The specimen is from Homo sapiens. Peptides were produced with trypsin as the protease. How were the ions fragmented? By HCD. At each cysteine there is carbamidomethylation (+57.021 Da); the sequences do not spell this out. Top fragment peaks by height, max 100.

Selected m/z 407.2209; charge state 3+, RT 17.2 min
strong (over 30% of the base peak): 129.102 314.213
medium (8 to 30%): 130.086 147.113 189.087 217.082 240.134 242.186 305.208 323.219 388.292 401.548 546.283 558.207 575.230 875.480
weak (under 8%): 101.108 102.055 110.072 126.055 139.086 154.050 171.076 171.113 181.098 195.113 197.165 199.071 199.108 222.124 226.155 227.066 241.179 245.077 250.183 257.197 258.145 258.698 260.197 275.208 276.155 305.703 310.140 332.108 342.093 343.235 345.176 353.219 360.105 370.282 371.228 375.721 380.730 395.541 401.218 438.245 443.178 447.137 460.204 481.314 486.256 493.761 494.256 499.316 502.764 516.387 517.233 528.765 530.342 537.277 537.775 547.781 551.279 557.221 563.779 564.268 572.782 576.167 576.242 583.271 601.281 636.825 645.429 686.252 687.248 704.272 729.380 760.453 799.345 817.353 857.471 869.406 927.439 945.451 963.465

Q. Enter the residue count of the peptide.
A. Residue count: 10.

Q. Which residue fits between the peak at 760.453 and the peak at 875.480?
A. Taking the difference yields 115.027, in agreement with aspartate (D), residue mass 115.027.

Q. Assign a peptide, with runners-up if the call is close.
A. KSEDDEKLKK
Confidence: 0.99
Competing matches: none found

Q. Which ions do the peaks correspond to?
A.
101.108,a1
102.055,immonium E
129.102,y1-H2O
130.086,y1-NH3
147.113,y1
189.087,int. SE-CO
199.071,int. SE-H2O
199.108,b2-NH3
217.082,int. SE
227.066,int. ED-H2O
240.134,int. EK-H2O
242.186,int. KL
245.077,int. ED
250.183,y4-NH3 2+
257.197,y2-H2O
258.145,int. EK
258.698,y4 2+
275.208,y2
314.213,y5-H2O 2+
323.219,y5 2+
332.108,int. SED
342.093,int. EDD-H2O
345.176,b3
353.219,int. EKL-H2O
360.105,int. EDD
370.282,y3-H2O
371.228,int. EKL
380.730,y6 2+
388.292,y3
401.218,precursor-H2O 3+
401.548,precursor-NH3 3+
438.245,y7 2+
443.178,b4-NH3
447.137,int. SEDD
460.204,b4
486.256,int. DEKL
493.761,y8-H2O 2+
494.256,y8-NH3 2+
502.764,y8 2+
516.387,y4
528.765,b9-NH3 2+
537.277,b9 2+
537.775,y9-NH3 2+
546.283,y9 2+
557.221,b5-H2O
558.207,b5-NH3
575.230,b5
645.429,y5
687.248,b6-NH3
704.272,b6
760.453,y6
857.471,y7-H2O
875.480,y7
927.439,b8-H2O
945.451,b8